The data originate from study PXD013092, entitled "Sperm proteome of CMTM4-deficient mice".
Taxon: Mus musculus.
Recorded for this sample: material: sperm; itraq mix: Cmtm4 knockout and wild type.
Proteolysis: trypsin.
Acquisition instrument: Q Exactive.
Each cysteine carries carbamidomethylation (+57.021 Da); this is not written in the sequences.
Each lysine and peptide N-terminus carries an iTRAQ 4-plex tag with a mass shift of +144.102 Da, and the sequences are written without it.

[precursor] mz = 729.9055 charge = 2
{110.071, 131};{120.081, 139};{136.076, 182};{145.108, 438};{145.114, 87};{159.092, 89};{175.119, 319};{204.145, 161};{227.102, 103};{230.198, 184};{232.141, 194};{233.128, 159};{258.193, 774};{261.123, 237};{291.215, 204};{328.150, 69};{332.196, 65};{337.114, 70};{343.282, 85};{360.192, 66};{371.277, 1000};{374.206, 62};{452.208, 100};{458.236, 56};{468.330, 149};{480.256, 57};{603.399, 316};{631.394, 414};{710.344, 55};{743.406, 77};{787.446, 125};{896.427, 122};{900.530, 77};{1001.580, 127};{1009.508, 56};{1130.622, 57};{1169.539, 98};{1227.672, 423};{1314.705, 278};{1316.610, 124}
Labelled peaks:
145.108 whole tag
1227.672 y10
175.119 y1
232.141 b1
204.145 a1
1001.580 y8
787.446 y6
159.092 imm. W
743.406 b6
900.530 y7
328.150 internal PET
1130.622 y9
458.236 b3
Proposed peptide: SPETIALIWER
P(correct): 99%
Modified residues: only the fixed ones
Elemental formula: C64[13C]3H107N16[15N]O19
Calculated mass: 1457.8000 Da
Mass error: -2.4 ppm
Explained intensity: 29%
Cleavages seen: 7 of 10
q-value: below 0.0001
Observed mass: 1457.796 Da
Residues whose order the peaks leave open: L7-E10